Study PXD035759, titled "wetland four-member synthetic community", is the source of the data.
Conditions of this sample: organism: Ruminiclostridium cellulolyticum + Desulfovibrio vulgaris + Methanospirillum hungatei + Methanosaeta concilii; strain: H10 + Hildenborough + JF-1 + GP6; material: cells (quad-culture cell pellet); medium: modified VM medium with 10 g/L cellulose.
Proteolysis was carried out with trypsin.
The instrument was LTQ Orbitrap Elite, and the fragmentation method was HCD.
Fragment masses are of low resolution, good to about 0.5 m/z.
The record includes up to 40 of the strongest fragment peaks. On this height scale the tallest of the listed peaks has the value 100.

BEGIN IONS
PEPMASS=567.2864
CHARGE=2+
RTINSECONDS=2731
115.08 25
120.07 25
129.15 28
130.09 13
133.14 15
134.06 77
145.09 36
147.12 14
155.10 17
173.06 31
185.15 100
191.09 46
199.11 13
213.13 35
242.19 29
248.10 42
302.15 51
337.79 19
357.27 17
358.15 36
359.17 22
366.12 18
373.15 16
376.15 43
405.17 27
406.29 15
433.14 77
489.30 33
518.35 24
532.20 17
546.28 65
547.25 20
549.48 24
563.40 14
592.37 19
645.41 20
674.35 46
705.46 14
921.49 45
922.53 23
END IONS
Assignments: 120.07 -> F immonium | 134.06 -> y(1) | 173.06 -> y(2)-H2O | 185.15 -> a(2) | 191.09 -> y(2) | 213.13 -> b(2) | 248.10 -> y(3) | 358.15 -> y(4)-H2O | 376.15 -> y(4) | 489.30 -> y(5) | 645.41 -> b(6) | 921.49 -> y(9) | 922.53 -> y(9) isotope
Top candidate: VIPGFMIQGGD
P(correct): 99%
Formula: C51H80N12O15S
Calculated mass: 1132.5587 Da
Error: -0.4 ppm
Matched intensity: 44%
Bonds covered: 6 of 10
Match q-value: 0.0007
From protein: Peptidyl-prolyl cis-trans isomerase (Ccel_1402, B8I1F8)
Residues: 50-60
Taxon: Ruminiclostridium cellulolyticum
Neutral mass: 1132.558 Da
Peptide ends: one end was not made by the enzyme
Residues whose order the peaks leave open: V1-I2, P3-M6